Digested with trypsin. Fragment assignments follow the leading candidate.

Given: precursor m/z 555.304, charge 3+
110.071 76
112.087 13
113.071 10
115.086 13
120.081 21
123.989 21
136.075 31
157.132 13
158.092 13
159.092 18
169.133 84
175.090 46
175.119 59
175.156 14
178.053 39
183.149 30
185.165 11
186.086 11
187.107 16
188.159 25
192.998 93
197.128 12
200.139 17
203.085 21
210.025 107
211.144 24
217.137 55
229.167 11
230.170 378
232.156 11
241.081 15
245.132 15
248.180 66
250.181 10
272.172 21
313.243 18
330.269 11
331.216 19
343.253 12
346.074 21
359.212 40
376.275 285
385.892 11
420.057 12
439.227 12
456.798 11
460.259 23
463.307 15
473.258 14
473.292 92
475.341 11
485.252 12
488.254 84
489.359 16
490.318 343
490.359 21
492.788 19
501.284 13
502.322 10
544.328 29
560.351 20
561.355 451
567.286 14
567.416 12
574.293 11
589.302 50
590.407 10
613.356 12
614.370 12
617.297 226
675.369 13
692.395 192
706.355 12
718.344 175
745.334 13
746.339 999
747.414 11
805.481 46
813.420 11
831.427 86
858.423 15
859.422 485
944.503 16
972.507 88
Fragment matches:
158.092,internal AN-CO
175.090,internal MA-CO
186.086,internal AN
203.085,internal MA
217.137,internal LM-CO
230.170,whole tag
245.132,internal LM
331.216,a1
359.212,b1
376.275,y1
460.259,a2
473.292,y2-NH3
488.254,b2
490.318,y2
544.328,y3-NH3
561.355,y3
589.302,a3
617.297,b3
675.369,y4-NH3
692.395,y4
718.344,a4
746.339,b4
805.481,y5
831.427,a5
859.422,b5
972.507,b6
First choice: (tmt)-EEEEILMANK(tmt) [99%]
Modified residues: a TMT 6/10/11-plex tag on the N-terminus and a TMT 6/10/11-plex tag on K10
Chemical formula: C66[13C]8H124N14[15N]2O24S
Calculated monoisotopic mass: 1662.8904 Da
Matched intensity: 77%